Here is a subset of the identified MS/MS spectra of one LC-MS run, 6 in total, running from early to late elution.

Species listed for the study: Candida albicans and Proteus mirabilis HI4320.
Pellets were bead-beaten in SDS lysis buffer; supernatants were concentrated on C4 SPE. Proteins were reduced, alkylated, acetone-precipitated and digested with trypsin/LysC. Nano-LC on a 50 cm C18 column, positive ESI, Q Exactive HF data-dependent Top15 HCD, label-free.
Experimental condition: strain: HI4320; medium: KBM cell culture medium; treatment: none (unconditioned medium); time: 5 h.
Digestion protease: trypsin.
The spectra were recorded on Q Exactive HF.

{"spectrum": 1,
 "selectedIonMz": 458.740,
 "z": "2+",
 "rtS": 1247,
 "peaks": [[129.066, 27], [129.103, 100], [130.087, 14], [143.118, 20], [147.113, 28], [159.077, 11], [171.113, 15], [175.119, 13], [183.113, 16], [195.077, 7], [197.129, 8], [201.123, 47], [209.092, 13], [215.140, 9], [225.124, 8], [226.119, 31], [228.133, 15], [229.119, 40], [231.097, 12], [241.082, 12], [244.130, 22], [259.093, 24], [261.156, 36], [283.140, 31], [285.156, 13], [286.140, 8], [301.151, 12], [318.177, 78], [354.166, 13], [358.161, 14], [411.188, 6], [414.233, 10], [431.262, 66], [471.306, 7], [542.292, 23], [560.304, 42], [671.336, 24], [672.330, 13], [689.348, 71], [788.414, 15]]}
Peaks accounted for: y1 +K at 147.113, y2 +N at 261.156, y3 +G at 318.177, y4 +L at 431.262, y5 +E at 560.304, y6 +E at 689.348, y7 +V at 788.414, b2 +GA at 129.066, b3 +V at 228.133, y1-18 at 129.103, y1-17 at 130.087, y2-17 at 244.130, y3-17 at 301.151, y4-17 at 414.233, y5-18 at 542.292, y6-18 at 671.336, internal-AV-28 at 143.118, internal-AV at 171.113, internal-VE-28 at 201.123, internal-VE at 229.119, internal-EE-28 at 231.097, internal-EE-18 at 241.082, internal-EE at 259.093, internal-LGN at 285.156, internal-VEE at 358.161
Best hit: GAVEELGNK
Posterior probability: 0.99
Calculated monoisotopic mass: 915.4662 Da
Bonds covered: 7 of 8
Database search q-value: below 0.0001
Order taken from the database: G1-A2

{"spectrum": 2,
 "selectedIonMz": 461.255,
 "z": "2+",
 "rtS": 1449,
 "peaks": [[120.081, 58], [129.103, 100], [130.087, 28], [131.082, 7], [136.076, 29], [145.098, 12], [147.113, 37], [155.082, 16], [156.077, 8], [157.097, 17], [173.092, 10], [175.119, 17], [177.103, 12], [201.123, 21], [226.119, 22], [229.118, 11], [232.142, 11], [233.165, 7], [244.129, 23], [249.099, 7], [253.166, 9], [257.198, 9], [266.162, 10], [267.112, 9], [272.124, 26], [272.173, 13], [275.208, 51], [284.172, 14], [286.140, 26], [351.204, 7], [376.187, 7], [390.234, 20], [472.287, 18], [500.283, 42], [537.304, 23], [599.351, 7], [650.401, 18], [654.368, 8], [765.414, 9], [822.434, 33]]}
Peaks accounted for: y1 +K at 147.113, y2 +K at 275.208, y3 +D at 390.234, y4 +F at 537.304, y6 +DL at 765.414, y7 +G at 822.434, b2 +VG at 157.097, b3 +D at 272.124, y1-17 at 130.087, y2-18 at 257.198, a2 at 129.103, a3 at 244.129, internal-DL-28 at 201.123, internal-DL at 229.118, internal-GDL at 286.140, internal-DLF at 376.187, F immonium at 120.081
Best hit: VGDLFDKK
Posterior probability: 0.99
Calculated monoisotopic mass: 920.4967 Da
Bonds covered: 7 of 7
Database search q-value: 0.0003
Order taken from the database: none

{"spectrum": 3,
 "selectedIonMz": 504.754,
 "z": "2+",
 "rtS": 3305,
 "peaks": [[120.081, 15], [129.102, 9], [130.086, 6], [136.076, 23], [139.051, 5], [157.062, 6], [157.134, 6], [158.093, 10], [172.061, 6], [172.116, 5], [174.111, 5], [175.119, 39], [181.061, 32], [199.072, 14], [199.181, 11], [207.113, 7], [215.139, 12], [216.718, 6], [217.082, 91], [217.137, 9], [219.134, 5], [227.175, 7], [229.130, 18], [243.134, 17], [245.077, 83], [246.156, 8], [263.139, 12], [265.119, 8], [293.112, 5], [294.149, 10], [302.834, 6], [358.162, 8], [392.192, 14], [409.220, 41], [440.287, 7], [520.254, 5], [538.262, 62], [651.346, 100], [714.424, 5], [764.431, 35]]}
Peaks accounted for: y1 +R at 175.119, y2 +A at 246.156, y3 +Y at 409.220, y4 +E at 538.262, y5 +L at 651.346, y6 +I at 764.431, b2 +DE at 245.077, b3 +I at 358.162, y1-17 at 158.093, y2-17 at 229.130, y3-17 at 392.192, y4-18 at 520.254, a2 at 217.082, internal-IL-28 at 199.181, internal-EI-28 at 215.139, internal-IL at 227.175, internal-EI at 243.134, internal-EY-28 at 265.119, internal-EY at 293.112, Y immonium at 136.076
Best hit: DEILEYAR
Posterior probability: 0.99
Calculated monoisotopic mass: 1007.4924 Da
Bonds covered: 6 of 7
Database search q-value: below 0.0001
Order taken from the database: D1-E2

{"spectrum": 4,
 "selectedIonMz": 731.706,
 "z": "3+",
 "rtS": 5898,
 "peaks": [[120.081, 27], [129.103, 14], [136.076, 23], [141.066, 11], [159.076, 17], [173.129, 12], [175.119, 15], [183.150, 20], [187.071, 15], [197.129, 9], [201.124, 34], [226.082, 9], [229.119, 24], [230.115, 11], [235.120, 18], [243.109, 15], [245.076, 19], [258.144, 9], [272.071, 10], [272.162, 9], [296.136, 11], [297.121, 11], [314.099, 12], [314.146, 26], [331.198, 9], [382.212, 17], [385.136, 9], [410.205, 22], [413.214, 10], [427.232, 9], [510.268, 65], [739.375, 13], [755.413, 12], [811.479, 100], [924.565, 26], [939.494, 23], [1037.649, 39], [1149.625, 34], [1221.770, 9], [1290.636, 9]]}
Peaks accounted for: y3 +HEK at 413.214, y4 +P at 510.268, y6 +TQ at 739.375, y8 +SL at 939.494, y10 +PI at 1149.625, b2 +AD at 187.071, y1-18 at 129.103, y2-18 at 258.144, a2 at 159.076, a3 at 272.162
Best hit: ADIDESALTQPISLTQPHEK
Posterior probability: 0.90
Calculated monoisotopic mass: 2192.0961 Da
Bonds covered: 6 of 19
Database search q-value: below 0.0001
Order taken from the database: A1-D2, I3-Q10, P11-I12, S13-L14, T15-Q16, H18-K20
Another precursor seems to contribute: QNAILIPQQAVIR, 2+, precursor 732.44. Ions: y1 at 175.119, b2 at 243.109, b3 at 314.146, b4 at 427.232, y7 at 811.479, y8 at 924.565, y9 at 1037.649, y11 at 1221.770

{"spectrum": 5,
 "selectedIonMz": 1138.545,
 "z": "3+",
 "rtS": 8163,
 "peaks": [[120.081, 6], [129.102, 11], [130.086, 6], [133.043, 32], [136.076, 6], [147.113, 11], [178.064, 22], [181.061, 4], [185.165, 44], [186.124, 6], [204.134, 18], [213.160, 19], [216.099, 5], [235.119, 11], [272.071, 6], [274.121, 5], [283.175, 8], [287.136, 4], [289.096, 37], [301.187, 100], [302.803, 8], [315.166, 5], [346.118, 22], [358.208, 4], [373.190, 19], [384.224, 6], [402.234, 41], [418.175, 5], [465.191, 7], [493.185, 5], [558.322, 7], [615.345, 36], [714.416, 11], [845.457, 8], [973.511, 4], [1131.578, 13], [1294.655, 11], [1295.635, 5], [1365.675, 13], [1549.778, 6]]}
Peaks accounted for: y1 +K at 147.113, y2 +G at 204.134, y3 +P at 301.187, y4 +T at 402.234, y6 +GV at 558.322, y7 +G at 615.345, y8 +V at 714.416, y9 +M at 845.457, y10 +Q at 973.511, y12 +GT at 1131.578, y13 +Y at 1294.655, y14 +A at 1365.675, b2 +VI at 213.160, b3 +C[Carbamidomethyl] at 373.190, y1-18 at 129.102, y1-17 at 130.086, y2-18 at 186.124, y3-18 at 283.175, y4-18 at 384.224, a2 at 185.165, internal-SQ at 216.099, internal-IC[Carbamidomethyl] at 274.121, internal-QGT at 287.136, internal-C[Carbamidomethyl]Q at 289.096, internal-GGVT at 315.166, internal-C[Carbamidomethyl]QG at 346.118, internal-GTQM at 418.175, internal-C[Carbamidomethyl]QGF at 493.185, F immonium at 120.081, C(cam) immonium at 133.043, Y immonium at 136.076
Best hit: VIC[Carbamidomethyl]QGFTGSQGTFHSEQAIAYGTQMVGGVTPGK
Posterior probability: 0.90
Calculated monoisotopic mass: 3412.6180 Da
Bonds covered: 14 of 32
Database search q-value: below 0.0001
Order taken from the database: V1-I2, Q4-I19, G22-T23, G28-V29

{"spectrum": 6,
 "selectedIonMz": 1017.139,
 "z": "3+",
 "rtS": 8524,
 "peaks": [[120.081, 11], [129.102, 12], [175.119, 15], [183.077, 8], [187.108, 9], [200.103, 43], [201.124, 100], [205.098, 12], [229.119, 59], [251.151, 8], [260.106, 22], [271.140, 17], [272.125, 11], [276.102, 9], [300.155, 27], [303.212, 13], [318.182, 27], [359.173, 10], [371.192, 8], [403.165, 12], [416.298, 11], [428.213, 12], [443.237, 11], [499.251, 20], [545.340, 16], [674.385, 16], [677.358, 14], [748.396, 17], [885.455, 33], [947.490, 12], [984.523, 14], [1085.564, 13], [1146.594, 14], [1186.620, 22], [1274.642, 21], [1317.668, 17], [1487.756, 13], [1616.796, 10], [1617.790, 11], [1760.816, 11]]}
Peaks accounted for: y2 +RK at 303.212, y3 +I at 416.298, y4 +E at 545.340, y5 +E at 674.385, y7 +C[Carbamidomethyl]I at 947.490, y9 +QA at 1146.594, y11 +GA at 1274.642, y15 at 1760.816, b2 +DI at 229.119, b3 +A at 300.155, b4 +Q at 428.213, b5 +A at 499.251, y1-18 at 129.102, a2 at 201.124, internal-VS at 187.108, internal-AQ at 200.103, internal-AMG at 260.106, internal-AQA at 271.140, internal-GVD at 272.125, internal-AMGV at 359.173, internal-GVDV at 371.192, internal-C[Carbamidomethyl]IE at 403.165
Best hit: DIAQAMGVDVSAMNDEQGAQAC[Carbamidomethyl]IEEIRK
Posterior probability: 0.90
Calculated monoisotopic mass: 3048.3951 Da
Bonds covered: 12 of 27
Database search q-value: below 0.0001
Order taken from the database: D1-I2, M6-M13, N14-Q17, G18-A19, Q20-A21, C22-I23, R27-K28
Another precursor seems to contribute: FGIVEGLMTTVHATTATQR, 2+, precursor 1017.03. Ions: y1 at 175.119, b2 at 205.098, b3 at 318.182, y6 at 677.358, y7 at 748.396, y8 at 885.455, y9 at 984.523, y10 at 1085.564, y11 at 1186.620, y14 at 1487.756, y15 at 1616.796